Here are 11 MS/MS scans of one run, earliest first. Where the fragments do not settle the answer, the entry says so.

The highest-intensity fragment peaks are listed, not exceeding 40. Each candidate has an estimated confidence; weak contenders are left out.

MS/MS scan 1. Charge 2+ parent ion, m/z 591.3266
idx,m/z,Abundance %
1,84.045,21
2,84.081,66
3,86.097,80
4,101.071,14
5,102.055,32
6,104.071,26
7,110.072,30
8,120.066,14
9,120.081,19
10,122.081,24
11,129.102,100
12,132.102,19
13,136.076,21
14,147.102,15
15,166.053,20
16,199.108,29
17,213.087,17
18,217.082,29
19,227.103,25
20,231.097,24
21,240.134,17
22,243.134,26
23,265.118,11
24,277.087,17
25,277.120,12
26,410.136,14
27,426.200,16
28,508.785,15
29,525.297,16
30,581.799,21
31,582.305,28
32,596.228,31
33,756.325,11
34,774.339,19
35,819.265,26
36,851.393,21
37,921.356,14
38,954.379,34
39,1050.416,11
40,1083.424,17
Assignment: KERAFKQQF (prob. 0.50)
What each peak is:
84.045: immonium E-H2O
84.081: immonium K-NH3
101.071: immonium Q
102.055: immonium E
120.081: immonium F
240.134: b2-H2O
277.120: y2-NH3
508.785: b8²⁺

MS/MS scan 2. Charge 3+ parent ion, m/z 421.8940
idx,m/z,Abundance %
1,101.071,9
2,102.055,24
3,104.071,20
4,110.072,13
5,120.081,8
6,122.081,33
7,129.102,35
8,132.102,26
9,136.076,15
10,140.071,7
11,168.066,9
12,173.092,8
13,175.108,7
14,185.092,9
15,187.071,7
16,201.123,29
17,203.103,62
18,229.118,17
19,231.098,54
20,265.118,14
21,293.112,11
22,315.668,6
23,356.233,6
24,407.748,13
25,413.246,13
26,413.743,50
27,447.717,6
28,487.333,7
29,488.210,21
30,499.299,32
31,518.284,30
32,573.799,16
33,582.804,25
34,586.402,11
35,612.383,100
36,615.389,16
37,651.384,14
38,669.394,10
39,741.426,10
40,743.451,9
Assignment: VEYEQKRAQL (prob. 0.95)
PTMs: none
Molecular formula: C55H90N16O18
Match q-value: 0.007
What each peak is:
101.071: immonium Q
102.055: immonium E
132.102: y1
136.076: immonium Y
201.123: a2
229.118: b2
518.284: y8²⁺
573.799: y9-H2O²⁺
582.804: y9²⁺
615.389: y5
743.451: y6

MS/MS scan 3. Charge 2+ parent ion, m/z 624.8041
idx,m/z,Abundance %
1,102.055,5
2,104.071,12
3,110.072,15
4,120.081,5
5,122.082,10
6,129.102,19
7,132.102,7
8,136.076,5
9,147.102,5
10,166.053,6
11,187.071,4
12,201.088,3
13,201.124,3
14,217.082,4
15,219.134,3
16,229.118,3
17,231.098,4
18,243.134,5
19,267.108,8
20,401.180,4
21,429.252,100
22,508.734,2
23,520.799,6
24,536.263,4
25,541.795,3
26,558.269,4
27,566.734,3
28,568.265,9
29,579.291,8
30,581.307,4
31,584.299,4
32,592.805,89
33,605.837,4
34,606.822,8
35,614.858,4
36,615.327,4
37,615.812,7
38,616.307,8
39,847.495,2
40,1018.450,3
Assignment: unknown

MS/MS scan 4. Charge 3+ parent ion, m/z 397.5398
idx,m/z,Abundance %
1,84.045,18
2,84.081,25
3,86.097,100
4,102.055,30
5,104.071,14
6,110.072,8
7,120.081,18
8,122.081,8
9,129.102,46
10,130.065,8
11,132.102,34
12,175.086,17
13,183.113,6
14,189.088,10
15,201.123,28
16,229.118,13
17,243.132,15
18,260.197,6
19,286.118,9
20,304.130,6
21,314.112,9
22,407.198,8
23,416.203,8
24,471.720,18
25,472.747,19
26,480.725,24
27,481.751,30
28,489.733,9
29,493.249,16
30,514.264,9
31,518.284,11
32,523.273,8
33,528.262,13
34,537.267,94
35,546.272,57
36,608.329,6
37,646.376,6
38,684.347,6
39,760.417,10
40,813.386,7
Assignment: not identified

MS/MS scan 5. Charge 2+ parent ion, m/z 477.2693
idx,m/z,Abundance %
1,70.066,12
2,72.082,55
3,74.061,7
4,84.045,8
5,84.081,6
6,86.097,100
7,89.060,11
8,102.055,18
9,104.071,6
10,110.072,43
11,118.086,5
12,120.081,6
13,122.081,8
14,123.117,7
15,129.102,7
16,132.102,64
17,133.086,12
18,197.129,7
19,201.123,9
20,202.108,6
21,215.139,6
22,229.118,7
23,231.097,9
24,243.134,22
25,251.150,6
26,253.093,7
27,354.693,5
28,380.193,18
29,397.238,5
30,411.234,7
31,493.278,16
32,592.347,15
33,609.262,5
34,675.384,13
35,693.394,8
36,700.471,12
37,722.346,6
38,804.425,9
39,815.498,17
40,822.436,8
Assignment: LEHLVTEL (prob. 0.90)
PTMs: none
Molecular formula: C43H72N10O14
What each peak is:
72.082: immonium V
74.061: immonium T
84.045: immonium E-H2O
86.097: immonium L/I
102.055: immonium E
110.072: immonium H
132.102: y1
201.123: int VT
215.139: a2
231.097: int TE
243.134: b2
251.150: int HL
380.193: b3
493.278: b4
592.347: b5
675.384: b6-H2O
693.394: b6
804.425: b7-H2O
822.436: b7

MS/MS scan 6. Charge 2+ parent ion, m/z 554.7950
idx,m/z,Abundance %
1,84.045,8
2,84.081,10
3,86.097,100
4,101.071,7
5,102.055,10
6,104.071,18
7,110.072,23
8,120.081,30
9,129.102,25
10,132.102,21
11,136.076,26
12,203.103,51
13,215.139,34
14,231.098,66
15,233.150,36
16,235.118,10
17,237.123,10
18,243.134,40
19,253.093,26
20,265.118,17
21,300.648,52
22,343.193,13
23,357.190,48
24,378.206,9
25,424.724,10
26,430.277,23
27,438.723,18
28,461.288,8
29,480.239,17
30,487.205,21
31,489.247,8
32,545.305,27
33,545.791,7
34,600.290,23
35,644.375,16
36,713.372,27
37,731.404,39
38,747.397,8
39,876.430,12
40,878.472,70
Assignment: HDPHLLYTL (prob. 0.95)
PTMs: none
Molecular formula: C52H77N13O14
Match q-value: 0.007
What each peak is:
86.097: immonium L/I
110.072: immonium H
132.102: y1
136.076: immonium Y
215.139: y2-H2O
233.150: y2
235.118: int PH
237.123: int YT-CO
253.093: b2
265.118: int YT
300.648: b5²⁺
357.190: b6²⁺
378.206: y3-H2O
438.723: b7²⁺
461.288: int PHLL
480.239: b8-H2O²⁺
487.205: b4
489.247: b8²⁺
545.791: p-H2O²⁺
600.290: b5
713.372: b6
876.430: b7
Further peaks fit a co-eluting peptide: TEFSVDARAL (2+, m/z 554.79): b2 231.098, y4 430.277, y5 545.305, y6 644.375, y7 731.404, y8 878.472

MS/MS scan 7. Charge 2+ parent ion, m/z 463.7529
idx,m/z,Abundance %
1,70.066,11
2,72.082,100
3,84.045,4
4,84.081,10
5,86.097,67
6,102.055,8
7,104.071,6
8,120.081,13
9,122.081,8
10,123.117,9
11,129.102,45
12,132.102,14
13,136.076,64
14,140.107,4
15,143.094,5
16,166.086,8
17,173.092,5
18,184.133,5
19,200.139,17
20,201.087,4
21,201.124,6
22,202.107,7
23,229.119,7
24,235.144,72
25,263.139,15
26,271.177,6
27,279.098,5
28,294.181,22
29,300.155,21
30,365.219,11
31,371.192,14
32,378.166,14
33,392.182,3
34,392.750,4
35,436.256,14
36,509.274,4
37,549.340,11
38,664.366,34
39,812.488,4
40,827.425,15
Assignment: VYDIAAKF (prob. 0.99)
PTMs: none
Molecular formula: C45H67N9O12
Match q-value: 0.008
What each peak is:
72.082: immonium V
84.081: immonium K-NH3
86.097: immonium L/I
120.081: immonium F
136.076: immonium Y
166.086: y1
200.139: int AK
201.124: int DI-CO
229.119: int DI
235.144: a2
263.139: b2
271.177: int AAK
279.098: int YD
294.181: y2
300.155: int DIA
365.219: y3
371.192: int DIAA
378.166: b3
392.182: int YDI
436.256: y4
549.340: y5
664.366: y6
827.425: y7

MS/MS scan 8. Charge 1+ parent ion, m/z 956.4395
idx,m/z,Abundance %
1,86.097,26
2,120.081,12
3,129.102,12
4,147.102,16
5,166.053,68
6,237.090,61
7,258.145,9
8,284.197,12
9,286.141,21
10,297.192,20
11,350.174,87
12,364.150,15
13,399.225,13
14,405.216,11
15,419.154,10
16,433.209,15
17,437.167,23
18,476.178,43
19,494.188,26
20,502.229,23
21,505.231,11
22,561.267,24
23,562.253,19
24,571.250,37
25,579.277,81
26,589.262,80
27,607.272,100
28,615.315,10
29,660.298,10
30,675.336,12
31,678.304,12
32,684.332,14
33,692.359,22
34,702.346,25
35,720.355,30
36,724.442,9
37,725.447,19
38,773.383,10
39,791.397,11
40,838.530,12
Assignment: SSFDGIIAM(+15.99) (prob. 0.98)
PTMs: oxidation on M9
Molecular formula: C41H65N9O15S
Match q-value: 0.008
What each peak is:
86.097: immonium L/I
120.081: immonium F
166.053: y1
237.090: y2
284.197: int GII
286.141: int DGI
350.174: y3
399.225: int DGII
419.154: b4-H2O
433.209: int FDGI
437.167: b4
476.178: b5-H2O
494.188: b5
579.277: a6
589.262: b6-H2O
607.272: b6
692.359: a7
702.346: b7-H2O
720.355: b7
773.383: b8-H2O
791.397: b8

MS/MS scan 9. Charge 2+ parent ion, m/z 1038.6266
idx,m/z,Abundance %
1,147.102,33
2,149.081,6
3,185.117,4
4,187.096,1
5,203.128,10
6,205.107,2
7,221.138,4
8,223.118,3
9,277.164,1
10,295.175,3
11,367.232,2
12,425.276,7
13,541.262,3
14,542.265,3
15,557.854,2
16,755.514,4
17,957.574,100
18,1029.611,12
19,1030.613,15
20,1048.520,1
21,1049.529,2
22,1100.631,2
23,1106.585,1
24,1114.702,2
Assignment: not identified

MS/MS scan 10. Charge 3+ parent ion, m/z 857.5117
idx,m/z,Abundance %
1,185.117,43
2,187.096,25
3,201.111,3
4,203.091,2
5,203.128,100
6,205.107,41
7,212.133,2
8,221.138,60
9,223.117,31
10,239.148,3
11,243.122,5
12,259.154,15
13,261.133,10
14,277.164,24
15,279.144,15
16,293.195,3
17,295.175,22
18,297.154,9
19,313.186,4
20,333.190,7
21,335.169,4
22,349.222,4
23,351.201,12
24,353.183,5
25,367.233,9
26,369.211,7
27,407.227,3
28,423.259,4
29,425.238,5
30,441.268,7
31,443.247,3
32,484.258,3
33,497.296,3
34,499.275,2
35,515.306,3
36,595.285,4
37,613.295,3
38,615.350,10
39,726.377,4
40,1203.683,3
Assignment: unknown

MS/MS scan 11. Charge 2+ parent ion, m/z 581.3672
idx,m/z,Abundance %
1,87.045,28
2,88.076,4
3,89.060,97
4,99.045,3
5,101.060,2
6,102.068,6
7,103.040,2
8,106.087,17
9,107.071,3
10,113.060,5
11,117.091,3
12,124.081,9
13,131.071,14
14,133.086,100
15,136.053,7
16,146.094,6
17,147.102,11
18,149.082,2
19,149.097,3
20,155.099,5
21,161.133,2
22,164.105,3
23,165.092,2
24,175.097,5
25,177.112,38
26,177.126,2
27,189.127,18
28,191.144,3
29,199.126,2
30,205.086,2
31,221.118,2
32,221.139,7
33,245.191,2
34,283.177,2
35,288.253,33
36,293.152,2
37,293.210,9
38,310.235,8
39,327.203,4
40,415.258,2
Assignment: unidentified

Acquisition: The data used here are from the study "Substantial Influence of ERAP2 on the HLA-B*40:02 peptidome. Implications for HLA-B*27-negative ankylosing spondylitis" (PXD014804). Organism: Homo sapiens. Recorded for this sample: strain: HMy2.C1R transfected with HLA-B*40:02; material: B lymphoblastoid cells; extract: HLA class I-bound peptides (W6/32 immunoaffinity, acid elution). Note that the peptides were measured with no protease digestion. Mass spectrometer: Q Exactive. Fragmentation method: HCD.